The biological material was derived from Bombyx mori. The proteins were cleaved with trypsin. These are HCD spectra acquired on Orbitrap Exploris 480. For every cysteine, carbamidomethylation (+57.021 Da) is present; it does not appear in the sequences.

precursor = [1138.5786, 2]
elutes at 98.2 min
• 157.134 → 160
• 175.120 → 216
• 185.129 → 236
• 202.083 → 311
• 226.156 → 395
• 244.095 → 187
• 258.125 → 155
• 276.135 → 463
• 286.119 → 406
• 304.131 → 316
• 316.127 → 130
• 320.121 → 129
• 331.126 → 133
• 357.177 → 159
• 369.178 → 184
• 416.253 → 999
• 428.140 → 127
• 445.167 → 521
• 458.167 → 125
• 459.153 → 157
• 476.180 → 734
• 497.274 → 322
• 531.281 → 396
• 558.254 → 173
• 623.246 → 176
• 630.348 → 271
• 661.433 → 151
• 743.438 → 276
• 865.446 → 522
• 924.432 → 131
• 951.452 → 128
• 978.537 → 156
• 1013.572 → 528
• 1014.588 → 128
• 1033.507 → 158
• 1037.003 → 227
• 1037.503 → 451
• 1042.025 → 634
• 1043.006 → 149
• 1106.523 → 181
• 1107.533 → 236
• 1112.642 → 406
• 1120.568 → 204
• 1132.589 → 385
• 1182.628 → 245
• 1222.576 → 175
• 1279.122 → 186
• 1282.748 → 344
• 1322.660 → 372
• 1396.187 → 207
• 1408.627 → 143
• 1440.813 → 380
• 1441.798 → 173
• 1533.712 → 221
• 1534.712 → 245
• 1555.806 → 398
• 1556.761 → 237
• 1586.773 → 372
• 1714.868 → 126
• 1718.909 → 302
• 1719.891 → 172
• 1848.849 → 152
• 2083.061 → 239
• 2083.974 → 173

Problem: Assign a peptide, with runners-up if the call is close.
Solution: NSNELYDGTGIVGNVIVDPTAK (near certain)

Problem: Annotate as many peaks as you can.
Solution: {"416.253": "y(4)", "531.281": "y(5) +D", "630.348": "y(6) +V", "743.438": "y(7) +I", "1013.572": "y(10) +GNV", "1112.642": "y(11) +V", "1282.748": "y(13) +GI", "1440.813": "y(15) +GT", "1718.909": "y(17) +YD", "202.083": "b(2) +NS", "316.127": "b(3) +N", "445.167": "b(4) +E", "558.254": "b(5) +L", "1533.712": "b(15)", "428.140": "b(4)-NH3", "331.126": "int SNE", "357.177": "int NEL", "1534.712": "b(15)+i"}

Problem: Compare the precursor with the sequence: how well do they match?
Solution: The m/z should be 1138.5739 in theory, so the error is +4.1 ppm.

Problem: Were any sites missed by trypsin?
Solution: It has none.

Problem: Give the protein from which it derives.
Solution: mannose-1-phosphate guanylyltransferase (101736019, A0A8R2AKE3), residues 249 to 270.

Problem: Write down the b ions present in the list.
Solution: b2, b3, b4, b5 and b15.